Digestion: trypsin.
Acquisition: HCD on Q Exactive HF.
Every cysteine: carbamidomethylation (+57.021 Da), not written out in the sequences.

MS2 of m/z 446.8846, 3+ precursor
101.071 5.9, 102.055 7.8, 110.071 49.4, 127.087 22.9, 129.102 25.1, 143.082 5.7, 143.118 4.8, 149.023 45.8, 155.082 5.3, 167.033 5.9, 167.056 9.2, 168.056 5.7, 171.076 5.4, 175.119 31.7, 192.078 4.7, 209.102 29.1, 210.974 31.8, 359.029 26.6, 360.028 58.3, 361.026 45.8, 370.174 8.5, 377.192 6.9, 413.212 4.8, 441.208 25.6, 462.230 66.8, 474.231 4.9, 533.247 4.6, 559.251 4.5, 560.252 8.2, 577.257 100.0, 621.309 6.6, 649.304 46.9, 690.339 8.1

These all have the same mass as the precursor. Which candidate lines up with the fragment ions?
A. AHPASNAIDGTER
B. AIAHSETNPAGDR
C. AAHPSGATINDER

Answer: A

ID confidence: almost certain, 99%
Labelled peaks: 175.12 y1 | 462.23 y4 | 577.26 y5 | 690.34 y6 | 209.10 b2 | 377.19 b4 | 649.30 b7 | 559.25 y5-H2O | 560.25 b6-H2O | 621.31 a7 | 441.21 precursor-NH3+++ | 370.17 internal PASN | 102.06 imm(E) | 110.07 imm(H)